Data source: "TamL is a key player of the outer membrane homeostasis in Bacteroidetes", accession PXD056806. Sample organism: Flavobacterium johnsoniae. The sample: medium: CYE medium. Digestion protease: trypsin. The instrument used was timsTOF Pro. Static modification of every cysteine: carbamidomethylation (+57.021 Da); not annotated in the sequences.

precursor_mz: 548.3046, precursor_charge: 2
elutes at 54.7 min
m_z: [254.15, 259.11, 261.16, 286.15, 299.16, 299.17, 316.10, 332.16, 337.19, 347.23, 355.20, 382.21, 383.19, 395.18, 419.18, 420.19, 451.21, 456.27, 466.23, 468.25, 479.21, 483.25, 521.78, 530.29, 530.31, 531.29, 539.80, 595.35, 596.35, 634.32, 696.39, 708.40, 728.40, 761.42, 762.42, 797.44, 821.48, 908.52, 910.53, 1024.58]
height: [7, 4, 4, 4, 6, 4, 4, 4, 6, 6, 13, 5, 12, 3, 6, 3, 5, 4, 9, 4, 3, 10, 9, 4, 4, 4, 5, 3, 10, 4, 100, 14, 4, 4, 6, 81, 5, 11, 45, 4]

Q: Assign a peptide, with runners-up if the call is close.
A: ANLTTTFSIK (prob. 99%)

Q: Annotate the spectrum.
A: 696.39 y6 | 797.44 y7 | 910.53 y8 | 383.19 b4-NH3 | 483.25 b5-H2O | 347.23 y3 | 539.80 precursor-NH3 2+ | 382.21 b4-H2O | 299.17 b3 | 1024.58 y9 | 595.35 y5

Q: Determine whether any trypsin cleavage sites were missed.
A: It has none.

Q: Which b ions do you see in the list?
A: b3.

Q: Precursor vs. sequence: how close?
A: The expected m/z is 548.3059, making the error -2.3 ppm.

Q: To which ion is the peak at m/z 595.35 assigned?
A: m/z 595.35 is due to y5, that is, the last 5 residues (TFSIK), charge 1+.